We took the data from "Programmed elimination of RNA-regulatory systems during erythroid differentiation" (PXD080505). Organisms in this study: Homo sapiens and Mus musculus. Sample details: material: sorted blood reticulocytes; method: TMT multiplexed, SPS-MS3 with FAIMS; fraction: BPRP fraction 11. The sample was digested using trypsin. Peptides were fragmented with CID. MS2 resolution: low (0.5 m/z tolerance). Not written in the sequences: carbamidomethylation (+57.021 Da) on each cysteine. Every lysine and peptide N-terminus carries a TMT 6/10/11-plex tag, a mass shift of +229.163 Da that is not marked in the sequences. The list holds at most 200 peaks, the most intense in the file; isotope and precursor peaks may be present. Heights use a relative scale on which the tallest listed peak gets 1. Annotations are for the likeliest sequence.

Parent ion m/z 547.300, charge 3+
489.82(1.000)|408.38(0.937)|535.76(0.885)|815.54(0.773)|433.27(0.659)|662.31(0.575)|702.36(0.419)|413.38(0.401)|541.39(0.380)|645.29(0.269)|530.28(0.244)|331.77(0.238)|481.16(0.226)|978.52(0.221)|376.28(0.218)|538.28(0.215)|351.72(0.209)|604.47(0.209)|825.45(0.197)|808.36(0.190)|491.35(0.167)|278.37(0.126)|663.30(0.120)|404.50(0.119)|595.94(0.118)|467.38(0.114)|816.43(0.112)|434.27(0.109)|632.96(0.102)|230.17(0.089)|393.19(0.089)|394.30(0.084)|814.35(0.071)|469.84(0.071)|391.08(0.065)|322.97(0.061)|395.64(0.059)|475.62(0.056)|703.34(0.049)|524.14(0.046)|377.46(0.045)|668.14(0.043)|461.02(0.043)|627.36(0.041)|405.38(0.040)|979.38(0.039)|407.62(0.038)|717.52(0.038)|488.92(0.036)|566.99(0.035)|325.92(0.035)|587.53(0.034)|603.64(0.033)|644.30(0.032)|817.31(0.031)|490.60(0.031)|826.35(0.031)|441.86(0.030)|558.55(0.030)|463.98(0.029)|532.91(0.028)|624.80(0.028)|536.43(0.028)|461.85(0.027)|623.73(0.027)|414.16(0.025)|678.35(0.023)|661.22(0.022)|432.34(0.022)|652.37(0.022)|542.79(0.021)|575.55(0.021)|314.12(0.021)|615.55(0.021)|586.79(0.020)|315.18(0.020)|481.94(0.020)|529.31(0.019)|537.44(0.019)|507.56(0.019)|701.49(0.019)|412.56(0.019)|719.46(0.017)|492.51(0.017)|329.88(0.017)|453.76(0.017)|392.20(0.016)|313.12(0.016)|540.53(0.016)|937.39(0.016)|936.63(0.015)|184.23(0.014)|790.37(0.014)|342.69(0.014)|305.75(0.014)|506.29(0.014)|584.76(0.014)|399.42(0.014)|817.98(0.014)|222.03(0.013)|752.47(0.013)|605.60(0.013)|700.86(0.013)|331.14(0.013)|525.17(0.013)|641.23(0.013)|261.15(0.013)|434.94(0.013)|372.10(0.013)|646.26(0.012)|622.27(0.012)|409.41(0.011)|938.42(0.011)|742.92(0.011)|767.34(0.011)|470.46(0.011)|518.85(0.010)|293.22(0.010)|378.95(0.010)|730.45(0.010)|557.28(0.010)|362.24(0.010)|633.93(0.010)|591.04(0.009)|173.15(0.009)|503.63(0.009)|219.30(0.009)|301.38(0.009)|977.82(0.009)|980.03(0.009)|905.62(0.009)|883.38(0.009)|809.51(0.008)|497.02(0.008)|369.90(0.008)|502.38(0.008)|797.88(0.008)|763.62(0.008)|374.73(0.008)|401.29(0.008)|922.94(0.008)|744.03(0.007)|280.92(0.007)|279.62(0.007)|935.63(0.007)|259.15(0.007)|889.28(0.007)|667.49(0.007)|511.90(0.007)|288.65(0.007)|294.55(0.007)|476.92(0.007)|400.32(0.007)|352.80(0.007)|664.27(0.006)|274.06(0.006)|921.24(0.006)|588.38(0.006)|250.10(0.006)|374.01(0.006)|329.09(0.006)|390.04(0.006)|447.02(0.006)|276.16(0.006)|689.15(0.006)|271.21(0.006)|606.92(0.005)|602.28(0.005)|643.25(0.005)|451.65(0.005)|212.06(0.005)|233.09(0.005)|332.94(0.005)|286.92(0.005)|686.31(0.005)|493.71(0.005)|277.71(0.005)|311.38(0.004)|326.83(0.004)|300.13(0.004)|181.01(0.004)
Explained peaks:
y1 +K: 376.28
y2 +G: 433.27
y4 +ND: 662.31
y4^2: 331.77
y5 +Y: 825.45
y5^2: 413.38
y6^2 +L: 469.84
b2 +FN: 491.35
b4 +PN: 702.36
b4^2: 351.72
b5 +L: 815.54
b5^2: 408.38
b6 +Y: 978.52
b6^2: 489.82
b8^2 +ND: 604.47
b9^2 +G: 632.96
y3-H2O: 530.28
y4-NH3: 645.29
y5-NH3: 808.36
b7-H2O^2 or b7-NH3^2: 538.28
prec-H2O^3: 541.39
y1+i: 377.46
y2+i: 434.27
b2+i: 492.51
y4-NH3+i: 646.26
y4+i: 663.30
b4+i: 703.34
y5-NH3+i: 809.51
b5+i: 816.43
y5+i: 826.35
b6+i: 979.38
Rank 1: FNPNLYNDGK, 99%
Modifications: only the fixed ones; Monoisotopic mass: 1638.8772 Da; Bond coverage: 6 of 9; Measured neutral mass: 1638.878 Da